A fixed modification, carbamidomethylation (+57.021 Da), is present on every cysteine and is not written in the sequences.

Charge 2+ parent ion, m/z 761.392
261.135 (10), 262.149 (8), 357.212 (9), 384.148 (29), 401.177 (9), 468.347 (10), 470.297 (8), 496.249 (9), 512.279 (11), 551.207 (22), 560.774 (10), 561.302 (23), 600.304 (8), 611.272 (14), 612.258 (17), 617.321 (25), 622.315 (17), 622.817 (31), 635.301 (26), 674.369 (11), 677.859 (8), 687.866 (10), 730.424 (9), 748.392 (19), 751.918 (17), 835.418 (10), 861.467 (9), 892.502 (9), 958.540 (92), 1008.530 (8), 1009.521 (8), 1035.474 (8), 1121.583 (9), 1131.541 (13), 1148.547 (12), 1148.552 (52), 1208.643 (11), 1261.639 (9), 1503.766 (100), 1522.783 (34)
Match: QGQSLDYDKLILE (prob. 0.99)
Formula: C67H108N16O24
Calculated mass: 1520.7722 Da
Matched intensity: 38%
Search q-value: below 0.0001
Measured neutral mass: 1520.769 Da
Cleavage: one end was not made by the enzyme
Order not fixed by the main ion series: Q1-Q3, D6-Y7, D8-K9
Annotated peaks: 357.21 (y6-NH3²⁺), 384.15 (b4-NH3), 401.18 (b4), 470.30 (internal DKLI), 496.25 (b5-H2O), 561.30 (y9²⁺), 611.27 (b6-H2O), 612.26 (b6-NH3), 622.32 (b11-H2O²⁺), 622.82 (b11-NH3²⁺), 687.87 (b12²⁺), 730.42 (y6), 1008.53 (y8), 1035.47 (b9), 1131.54 (b10-NH3), 1148.55 (b10), 1208.64 (y10), 1261.64 (b11)

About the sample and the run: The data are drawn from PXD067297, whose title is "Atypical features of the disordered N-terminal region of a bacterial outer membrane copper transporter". Derived from Caulobacter vibrioides NA1000. Sample conditions: strain: NA1000; medium: PYE. The proteins were cleaved with trypsin. The peptides were measured on timsTOF Pro.